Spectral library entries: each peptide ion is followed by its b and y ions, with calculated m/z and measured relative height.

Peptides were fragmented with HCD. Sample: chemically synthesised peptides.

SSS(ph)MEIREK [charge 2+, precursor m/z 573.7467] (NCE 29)
	147.113: 100 y1
	175.071: 170 b2
	276.155: 40 y2
	337.695: 40 y5 2+
	342.070: 80 b3
	403.215: 260 y6 2+
	432.257: 240 y3
	486.715: 140 y7 2+
	545.341: 370 y4
	602.153: 40 b5
	674.383: 400 y5
	805.424: 1000 y6
	871.338: 30 b7
	972.422: 70 y7
	1000.381: 30 b8

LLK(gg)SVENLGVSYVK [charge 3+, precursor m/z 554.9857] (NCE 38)
	147.113: 220 y1
	227.175: 130 b2
	246.181: 300 y2
	298.176: 30 y5 2+
	409.245: 170 y3
	449.753: 10 b7 2+
	469.313: 170 b3
	496.277: 520 y4
	556.345: 50 b4
	595.345: 190 y5
	652.366: 1000 y6
	655.414: 70 b5
	718.891: 10 y12 2+
	765.451: 130 y7
	775.433: 40 y13 2+
	784.456: 100 b6
	879.493: 90 y8
	898.499: 90 b7
	1008.536: 40 y9
	1107.604: 30 y10
	1194.636: 30 y11

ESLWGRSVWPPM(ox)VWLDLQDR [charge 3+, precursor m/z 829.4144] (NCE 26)
	175.119: 20 y1
	217.082: 10 b2
	330.166: 20 b3
	418.204: 20 y3
	458.238: 10 b8 2+
	473.243: 20 y7 2+
	531.289: 40 y4
	551.277: 40 b9 2+
	599.804: 100 b10 2+
	644.821: 30 y10 2+
	646.315: 80 y5
	648.330: 20 b11 2+
	693.348: 1000 y11 2+
	721.848: 30 b12 2+
	759.400: 90 y6
	771.382: 40 b13 2+
	786.387: 60 y12 2+
	864.422: 20 b14 2+
	915.468: 100 b8
	945.479: 100 y7
	985.999: 80 y16 2+
	1044.547: 70 y8
	1079.039: 60 y17 2+
	1101.548: 500 b9
	1135.581: 10 y18 2+
	1191.583: 20 y9
	1288.635: 90 y10
	1385.688: 50 y11

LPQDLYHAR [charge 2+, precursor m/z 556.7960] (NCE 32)
	175.119: 40 y1
	211.144: 40 b2
	246.156: 40 y2
	383.215: 70 y3
	451.728: 50 y7 2+
	454.230: 50 b4
	500.254: 1000 y8 2+
	546.278: 110 y4
	659.362: 110 y5
	774.389: 260 y6
	902.448: 230 y7
	999.501: 60 y8

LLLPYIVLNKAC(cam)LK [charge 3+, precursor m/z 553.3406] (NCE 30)
	147.113: 90 y1
	227.175: 810 b2
	260.197: 70 y2
	340.259: 80 b3
	420.228: 90 y3
	423.747: 170 y7 2+
	473.281: 210 y8 2+
	491.265: 310 y4
	600.376: 100 b5
	659.881: 1000 y11 2+
	713.460: 90 b6
	716.423: 700 y12 2+
	733.403: 390 y6
	846.487: 560 y7
	945.555: 500 y8
	1058.639: 350 y9
	1221.702: 150 y10

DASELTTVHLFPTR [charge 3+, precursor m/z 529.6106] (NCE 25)
	187.071: 260 b2
	274.103: 60 b3
	373.219: 90 y3
	385.719: 60 y6 2+
	403.146: 30 b4
	435.253: 30 y7 2+
	485.777: 90 y8 2+
	516.230: 20 b5
	520.288: 100 y4
	536.301: 360 y9 2+
	592.843: 520 y10 2+
	633.372: 70 y5
	657.364: 300 y11 2+
	700.880: 1000 y12 2+
	736.399: 20 y13 2+
	770.431: 110 y6
	869.499: 20 y7
	970.547: 20 y8
	1071.595: 20 y9